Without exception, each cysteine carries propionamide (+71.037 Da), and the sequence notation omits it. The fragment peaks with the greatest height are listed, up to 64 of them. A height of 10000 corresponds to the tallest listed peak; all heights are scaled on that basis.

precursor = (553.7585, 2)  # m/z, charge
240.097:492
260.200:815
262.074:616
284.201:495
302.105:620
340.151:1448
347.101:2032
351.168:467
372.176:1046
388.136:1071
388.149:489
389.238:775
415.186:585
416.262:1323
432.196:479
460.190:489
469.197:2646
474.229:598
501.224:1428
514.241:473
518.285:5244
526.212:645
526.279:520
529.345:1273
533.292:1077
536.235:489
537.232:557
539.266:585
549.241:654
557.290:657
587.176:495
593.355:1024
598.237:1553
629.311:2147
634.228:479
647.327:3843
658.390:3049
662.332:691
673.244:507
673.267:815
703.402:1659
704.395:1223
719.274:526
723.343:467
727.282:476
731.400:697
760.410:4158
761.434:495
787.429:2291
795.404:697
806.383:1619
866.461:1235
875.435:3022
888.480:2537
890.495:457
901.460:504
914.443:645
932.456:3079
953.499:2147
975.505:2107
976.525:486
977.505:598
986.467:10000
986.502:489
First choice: CGDLEEELK
Confidence: 99%
Modified residues: only the fixed ones
Molecular formula: C45H75N11O19S
Theoretical neutral mass: 1105.4961 Da
Error: +5.7 ppm
Cleavages seen: 7 of 8
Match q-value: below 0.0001
Observed mass: 1105.502 Da
Stretches of unproven order: L8-K9
Ion assignments: y2+ = 260.200, b3+ = 347.101, int(LEE) = 372.176, int(EEE) = 388.136, y3+ = 389.238, b4+ = 460.190, y4+ = 518.285, y5-H2O+ = 629.311, y5+ = 647.327, y6+ = 760.410, y7+ = 875.435, y8-H2O+ = 914.443, y8+ = 932.456
Another precursor seems to contribute: GPSYGLSAEVK/2 at m/z 554.29, with y5+ = 533.292, y7+ = 703.402, y8+ = 866.461, y9+ = 953.499

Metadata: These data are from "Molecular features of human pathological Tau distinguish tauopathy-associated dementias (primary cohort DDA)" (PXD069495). Origin (species): Homo sapiens. Recorded for this sample: material: cerebral cortex; clinical group: Alzheimer disease; extract: sarkosyl-insoluble fraction. The digestion used trypsin. Instrument | timsTOF Pro.